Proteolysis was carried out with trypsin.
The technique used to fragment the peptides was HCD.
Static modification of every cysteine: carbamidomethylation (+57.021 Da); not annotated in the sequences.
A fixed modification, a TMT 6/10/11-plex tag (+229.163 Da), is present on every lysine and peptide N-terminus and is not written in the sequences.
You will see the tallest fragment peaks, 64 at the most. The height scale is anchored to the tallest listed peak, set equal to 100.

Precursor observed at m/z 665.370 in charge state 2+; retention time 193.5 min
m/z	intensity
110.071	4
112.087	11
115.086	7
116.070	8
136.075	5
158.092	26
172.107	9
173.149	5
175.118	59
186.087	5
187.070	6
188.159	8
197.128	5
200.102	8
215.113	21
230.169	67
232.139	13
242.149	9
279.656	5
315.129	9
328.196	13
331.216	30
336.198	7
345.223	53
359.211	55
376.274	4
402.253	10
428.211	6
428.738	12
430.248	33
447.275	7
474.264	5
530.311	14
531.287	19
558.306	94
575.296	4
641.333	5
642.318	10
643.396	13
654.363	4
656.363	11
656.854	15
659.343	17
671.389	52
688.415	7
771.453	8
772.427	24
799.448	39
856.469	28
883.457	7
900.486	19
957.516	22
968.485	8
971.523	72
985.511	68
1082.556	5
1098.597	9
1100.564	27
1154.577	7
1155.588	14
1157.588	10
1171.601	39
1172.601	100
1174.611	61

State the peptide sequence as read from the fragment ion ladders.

The precursor is at m/z 665.370, its charge is 2+, and its neutral mass is 1328.725 Da.

y ladder (C-terminus first), start = water + proton (19.018):
y1 175.118: +156.100 = R
y2 232.139: +57.021 = G
y3 345.223: +113.084 = L/I
y4 474.264: +129.041 = E
y5 531.287: +57.023 = G
y6 659.343: +128.056 = Q
y7 772.427: +113.084 = L/I
y8 900.486: +128.059 = Q
y9 971.523: +71.037 = A
Step from the final y ion to the whole peptide (MH+): 358.21 = E with the terminal +229.16

b ions in order from the N-terminus, measured from a proton (1.007):
b1 359.211: +358.204 = E with the terminal +229.16
b2 430.248: +71.037 = A
b3 558.306: +128.058 = Q
b4 671.389: +113.083 = L/I
b5 799.448: +128.059 = Q
b6 856.469: +57.021 = G
b7 985.511: +129.042 = E
b8 1098.597: +113.086 = L/I
Step from the last b ion to MH+ less water: 213.13 = possibly G + R, or N + V (order not shown)

The match is the peptide EAQLQGEIGR. Its calculated mass is 1328.725 Da. These steps cannot tell L from I.

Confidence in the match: 99%
Fragment matches: 112.09 (imm. R-NH3), 158.09 (y1-NH3), 172.11 (int. AQ-CO), 175.12 (y1), 186.09 (int. QG), 187.07 (int. GE), 200.10 (int. AQ), 215.11 (y2-NH3), 230.17 (tag ion), 232.14 (y2), 242.15 (int. QL), 315.13 (int. QGE), 328.20 (y3-NH3), 331.22 (a1), 345.22 (y3), 359.21 (b1), 402.25 (a2), 428.21 (int. LQGE), 430.25 (b2), 474.26 (y4), 530.31 (a3), 531.29 (y5), 558.31 (b3), 641.33 (y6-H2O), 642.32 (y6-NH3), 643.40 (a4), 654.36 (b4-NH3), 656.36 (precursor-H2O 2+), 656.85 (precursor-NH3 2+), 659.34 (y6), 671.39 (b4), 771.45 (a5), 772.43 (y7), 799.45 (b5), 856.47 (b6), 883.46 (y8-NH3), 900.49 (y8), 957.52 (a7), 968.49 (b7-NH3), 971.52 (y9), 985.51 (b7), 1098.60 (b8)